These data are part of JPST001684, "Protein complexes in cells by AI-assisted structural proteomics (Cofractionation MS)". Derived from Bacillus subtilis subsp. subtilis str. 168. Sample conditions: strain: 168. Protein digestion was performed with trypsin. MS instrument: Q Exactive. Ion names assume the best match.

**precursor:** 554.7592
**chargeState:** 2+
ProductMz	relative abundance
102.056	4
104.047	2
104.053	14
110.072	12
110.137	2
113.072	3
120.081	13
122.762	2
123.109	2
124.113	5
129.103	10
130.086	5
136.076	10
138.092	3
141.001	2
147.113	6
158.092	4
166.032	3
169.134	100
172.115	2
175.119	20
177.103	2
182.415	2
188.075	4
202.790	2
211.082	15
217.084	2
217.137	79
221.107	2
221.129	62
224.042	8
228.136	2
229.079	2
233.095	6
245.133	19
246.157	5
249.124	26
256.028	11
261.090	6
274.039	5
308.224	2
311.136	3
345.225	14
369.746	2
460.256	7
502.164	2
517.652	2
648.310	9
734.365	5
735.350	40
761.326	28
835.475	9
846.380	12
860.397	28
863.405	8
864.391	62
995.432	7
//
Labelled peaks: [(175.119, "y1 +R"), (246.157, "y2 +A"), (345.225, "y3 +V"), (460.256, "y4 +N[Deamidated]"), (648.310, "y6 +GM"), (735.350, "y7 +S"), (864.391, "y8 +E"), (995.432, "y9 +M"), (245.133, "b2 +LM"), (158.092, "y1-17"), (846.380, "y8-18"), (217.137, "a2"), (217.084, "int ES"), (233.095, "int ME-28"), (261.090, "int ME"), (102.056, "imm(E)"), (104.053, "imm(M)")]
Best candidate: LMESGMN[Deamidated]VAR (prob. 0.99)
Theoretical neutral mass: 1107.5053 Da
Bonds covered: 8 of 9
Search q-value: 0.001
Organism: Bacillus subtilis
Neutral mass: 1107.504 Da
Order taken from the database: G5-M6